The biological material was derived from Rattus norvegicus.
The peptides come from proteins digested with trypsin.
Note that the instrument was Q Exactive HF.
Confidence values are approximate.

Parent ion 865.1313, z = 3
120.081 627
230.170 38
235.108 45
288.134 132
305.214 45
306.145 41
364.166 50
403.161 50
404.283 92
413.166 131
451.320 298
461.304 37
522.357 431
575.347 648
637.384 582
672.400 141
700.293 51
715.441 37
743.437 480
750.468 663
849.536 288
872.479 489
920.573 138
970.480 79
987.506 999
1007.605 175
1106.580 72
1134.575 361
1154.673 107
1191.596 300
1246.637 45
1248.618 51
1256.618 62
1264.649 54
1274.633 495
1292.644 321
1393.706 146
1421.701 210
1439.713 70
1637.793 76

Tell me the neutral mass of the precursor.
Evaluating 3 × (m/z − 1.00728) gives 2592.372 Da.

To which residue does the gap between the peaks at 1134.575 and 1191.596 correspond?
Observed 57.021, residue mass 57.021, matched to glycine (G).

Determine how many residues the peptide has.
Number of residues: 19.

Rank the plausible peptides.
[TMTpro]-VGNPAEDFGTFFSAVIDAK[TMTpro]
Estimated confidence: very strong
Also possible: none

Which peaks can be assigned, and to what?
immonium F at 120.08 | int. FS at 235.11 | int. FGT-H2O at 288.13 | cleaved tag at 305.21 | int. FGT at 306.15 | b1 at 404.28 | int. PAED at 413.17 | y1 at 451.32 | b2 at 461.30 | y2 at 522.36 | b3 at 575.35 | y3 at 637.38 | b4 at 672.40 | a5 at 715.44 | b5 at 743.44 | y4 at 750.47 | y5 at 849.54 | b6 at 872.48 | y6 at 920.57 | b7-NH3 at 970.48 | b7 at 987.51 | y7 at 1007.61 | a8 at 1106.58 | b8 at 1134.58 | y8 at 1154.67 | b9 at 1191.60 | a10 at 1264.65 | b10-H2O at 1274.63 | b10 at 1292.64 | b11-H2O at 1421.70 | b11 at 1439.71

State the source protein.
Delta-1-pyrroline-5-carboxylate dehydrogenase, mitochondrial (Aldh4a1, P0C2X9), residues 376 to 394; it is shared, with other genes numbering 2.

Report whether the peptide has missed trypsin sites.
No missed sites.

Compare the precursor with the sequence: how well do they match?
Expected m/z 865.1313; deviation 0.0 ppm.

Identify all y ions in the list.
y1, y2, y3, y4, y5, y6, y7 and y8.